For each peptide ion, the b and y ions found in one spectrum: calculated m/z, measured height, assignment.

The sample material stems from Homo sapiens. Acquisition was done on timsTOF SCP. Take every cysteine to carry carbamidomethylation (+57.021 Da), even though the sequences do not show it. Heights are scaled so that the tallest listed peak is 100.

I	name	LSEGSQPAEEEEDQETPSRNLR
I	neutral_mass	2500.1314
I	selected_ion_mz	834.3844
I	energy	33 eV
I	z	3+
# mz | Intensity | ion
201.12 | 30 | b2
330.17 | 27 | b3
371.72 | 38 | y6^2
387.19 | 29 | b4
474.22 | 29 | b5
486.76 | 21 | y8^2
550.79 | 30 | y9^2
558.35 | 24 | y4
602.28 | 49 | b6
699.33 | 14 | b7
737.35 | 33 | y12^2
801.87 | 25 | y13^2
866.39 | 27 | y14^2
899.41 | 21 | b9
901.91 | 26 | y15^2
950.44 | 100 | y16^2
1014.47 | 13 | y17^2
1028.45 | 11 | b10
1057.98 | 24 | y18^2
1086.49 | 26 | y19^2
1151.01 | 30 | y20^2
1194.53 | 45 | y21^2
END

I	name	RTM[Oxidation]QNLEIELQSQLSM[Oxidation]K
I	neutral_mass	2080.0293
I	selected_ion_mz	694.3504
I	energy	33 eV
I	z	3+
# mz | Intensity | ion
381.18 | 80 | y3
405.19 | 100 | b3
494.26 | 50 | y4
566.28 | 60 | b9^2
709.35 | 79 | y6
760.38 | 28 | b6
950.50 | 51 | y8
1079.54 | 50 | y9
END

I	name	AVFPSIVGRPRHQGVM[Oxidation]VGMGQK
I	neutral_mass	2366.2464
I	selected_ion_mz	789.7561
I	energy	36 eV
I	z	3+
# mz | Intensity | ion
318.18 | 40 | b3
332.19 | 83 | y3
520.25 | 41 | y5
590.85 | 100 | b11^2
615.35 | 70 | b6
801.45 | 71 | b15^2
977.02 | 98 | y18^2
1025.54 | 63 | y19^2
1047.05 | 79 | b20^2
1099.08 | 7 | y20^2
1111.08 | 51 | b21^2
END

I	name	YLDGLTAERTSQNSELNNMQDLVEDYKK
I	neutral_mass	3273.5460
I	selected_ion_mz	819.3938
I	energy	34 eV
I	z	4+
# mz | Intensity | ion
277.15 | 70 | y4^2
277.15 | 100 | b2
392.18 | 76 | b3
438.27 | 61 | y3
447.75 | 87 | y7^2
449.20 | 56 | b4
553.30 | 98 | y4
560.79 | 61 | b10^2
562.29 | 45 | b5
663.33 | 54 | b6
682.34 | 43 | y5
691.83 | 40 | y11^2
734.37 | 21 | b7
781.41 | 76 | y6
833.39 | 60 | b15^2
894.49 | 51 | y7
970.46 | 8 | y16^2
1009.52 | 61 | y8
1078.00 | 90 | y18^2
1137.58 | 42 | y9
END

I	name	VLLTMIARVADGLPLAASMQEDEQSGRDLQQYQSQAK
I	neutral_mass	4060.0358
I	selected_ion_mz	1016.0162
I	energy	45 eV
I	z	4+
# mz | Intensity | ion
427.29 | 62 | b4
558.33 | 14 | b5
592.35 | 85 | b11^2
620.86 | 100 | b12^2
671.42 | 89 | b6
724.36 | 64 | y6
782.47 | 93 | b15^2
852.42 | 34 | y7
883.43 | 85 | y15^2
897.02 | 87 | b18^2
1005.46 | 76 | y17^2
1135.01 | 65 | y19^2
1178.53 | 53 | y20^2
1411.17 | 7 | y25^2
1532.72 | 7 | y28^2
END

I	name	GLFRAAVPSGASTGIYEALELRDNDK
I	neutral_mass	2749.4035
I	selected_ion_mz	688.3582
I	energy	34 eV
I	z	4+
# mz | Intensity | ion
358.22 | 62 | b7^2
376.18 | 28 | y3
380.70 | 57 | y6^2
406.74 | 100 | b8^2
474.28 | 52 | b4
501.76 | 54 | y8^2
514.29 | 39 | b11^2
537.28 | 42 | y9^2
545.32 | 20 | b5
557.80 | 40 | b12^2
608.33 | 51 | b13^2
616.36 | 82 | b6
647.31 | 17 | y5
683.34 | 49 | y11^2
715.42 | 44 | b7
739.88 | 44 | y12^2
760.39 | 30 | y6
768.39 | 54 | y13^2
818.91 | 84 | y14^2
862.43 | 71 | y15^2
889.44 | 39 | y7
899.51 | 56 | b9
926.46 | 29 | y17^2
931.49 | 36 | b19^2
956.53 | 24 | b10
969.97 | 56 | y18^2
1002.52 | 21 | y8
1018.50 | 58 | y19^2
1027.57 | 31 | b11
1068.03 | 37 | y20^2
1073.56 | 20 | y9
1114.60 | 10 | b12
1202.60 | 30 | y10
1365.66 | 29 | y11
END

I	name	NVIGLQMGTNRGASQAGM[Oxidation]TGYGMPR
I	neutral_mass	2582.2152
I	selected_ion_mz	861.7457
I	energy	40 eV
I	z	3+
# mz | Intensity | ion
214.12 | 29 | b2
327.20 | 28 | b3
384.22 | 29 | b4
497.31 | 34 | b5
592.76 | 43 | y11^2
623.30 | 52 | y5
680.32 | 43 | y6
756.41 | 30 | b7
778.36 | 48 | y15^2
781.37 | 35 | y7
835.38 | 63 | y16^2
914.41 | 62 | y18^2
928.40 | 28 | y8
979.94 | 33 | y19^2
985.42 | 24 | y9
1043.96 | 100 | y20^2
1056.46 | 24 | y10
1100.51 | 61 | y21^2
1129.02 | 52 | y22^2
END

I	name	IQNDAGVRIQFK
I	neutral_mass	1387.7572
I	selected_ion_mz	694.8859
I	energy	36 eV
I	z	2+
# mz | Intensity | ion
294.18 | 33 | y2
356.19 | 51 | b3
422.24 | 42 | y3
471.22 | 100 | b4
542.26 | 56 | b5
698.35 | 46 | b7
790.49 | 32 | y6
847.51 | 59 | y7
918.55 | 5 | y8
1033.58 | 23 | y9
1095.59 | 26 | b10
1147.62 | 44 | y10
END

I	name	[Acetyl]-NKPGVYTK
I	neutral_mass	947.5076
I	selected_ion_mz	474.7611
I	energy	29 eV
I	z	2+
# mz | Intensity | ion
285.16 | 78 | b2
411.22 | 9 | y3
510.29 | 60 | y4
538.30 | 39 | b5
567.31 | 52 | y5
664.37 | 100 | y6
792.46 | 27 | y7
802.41 | 38 | b7
END

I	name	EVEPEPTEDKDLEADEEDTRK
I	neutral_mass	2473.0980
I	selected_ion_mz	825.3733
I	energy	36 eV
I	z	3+
# mz | Intensity | ion
229.12 | 48 | b2
358.16 | 92 | b3
404.26 | 24 | y3
519.29 | 55 | y4
577.76 | 93 | b10^2
584.26 | 9 | b5
603.29 | 61 | y10^2
648.33 | 9 | y5
782.36 | 86 | b7
782.36 | 77 | y13^2
791.86 | 100 | b14^2
846.88 | 68 | y14^2
892.40 | 42 | y7
945.93 | 91 | y16^2
963.44 | 49 | y8
1058.98 | 76 | y18^2
1123.50 | 34 | y19^2
END

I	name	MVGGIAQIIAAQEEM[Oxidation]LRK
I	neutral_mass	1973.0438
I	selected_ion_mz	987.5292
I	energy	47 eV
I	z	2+
# mz | Intensity | ion
303.21 | 40 | y2
458.24 | 26 | b5
563.33 | 45 | y4
657.34 | 7 | b7
770.42 | 39 | b8
883.51 | 21 | b9
949.48 | 26 | y7
954.54 | 32 | b10
1020.51 | 100 | y8
1091.55 | 66 | y9
1204.64 | 39 | y10
END

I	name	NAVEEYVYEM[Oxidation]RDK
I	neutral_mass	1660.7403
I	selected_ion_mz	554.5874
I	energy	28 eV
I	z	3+
# mz | Intensity | ion
285.16 | 69 | b3
414.20 | 42 | b4
429.19 | 63 | y6^2
478.73 | 71 | y7^2
543.24 | 79 | b5
560.26 | 87 | y8^2
565.28 | 45 | y4
624.78 | 35 | y9^2
689.30 | 100 | y10^2
694.32 | 64 | y5
738.84 | 52 | y11^2
774.36 | 18 | y12^2
857.38 | 31 | y6
956.45 | 47 | y7
1119.51 | 26 | y8
END